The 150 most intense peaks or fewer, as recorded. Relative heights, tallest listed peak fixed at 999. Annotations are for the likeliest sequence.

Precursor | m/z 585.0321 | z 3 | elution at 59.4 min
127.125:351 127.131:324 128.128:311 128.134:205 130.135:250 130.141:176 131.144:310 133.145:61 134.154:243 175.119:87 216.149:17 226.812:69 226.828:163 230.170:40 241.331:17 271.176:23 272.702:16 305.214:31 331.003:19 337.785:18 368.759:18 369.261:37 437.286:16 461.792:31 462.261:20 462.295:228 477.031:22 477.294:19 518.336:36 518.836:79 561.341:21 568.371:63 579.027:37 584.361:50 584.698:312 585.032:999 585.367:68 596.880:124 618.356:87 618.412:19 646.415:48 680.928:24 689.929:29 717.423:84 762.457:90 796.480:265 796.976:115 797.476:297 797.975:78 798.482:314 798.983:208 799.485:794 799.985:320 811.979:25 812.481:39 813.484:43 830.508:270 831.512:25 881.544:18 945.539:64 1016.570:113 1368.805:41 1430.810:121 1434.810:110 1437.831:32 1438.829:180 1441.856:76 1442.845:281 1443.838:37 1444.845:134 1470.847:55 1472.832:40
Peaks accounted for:
127.125,reporter ion
127.131,reporter ion
128.128,reporter ion
128.134,reporter ion
130.135,reporter ion
130.141,reporter ion
131.144,reporter ion
133.145,reporter ion
134.154,reporter ion
175.119,y1
271.176,y2-NH3
305.214,intact tag
369.261,b1^2
462.261,y4
462.295,b3^2
518.836,b4^2
561.341,y5
568.371,b5^2
579.027,prec-H2O^3
585.032,prec^3
585.367,prec^3+i
596.880,b6^2
618.356,y6
646.415,b7^2
680.928,b8-H2O^2
689.929,b8^2
717.423,y7
813.484,y8-NH3
830.508,y8
831.512,y8+i
945.539,y9
1016.570,y10
Suggested sequence: (+304.21)-K(+304.21)ADIVGVSSLR
Match probability: 99%
Runners-up: none
Mods: a TMTpro tag on the N-terminus and a TMTpro tag on K1 | Precursor error: -0.6 ppm | Explained intensity: 52% | Cleavages seen: 9 of 10

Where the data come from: The digesting enzyme was trypsin. The measurements were made on Orbitrap Fusion Lumos.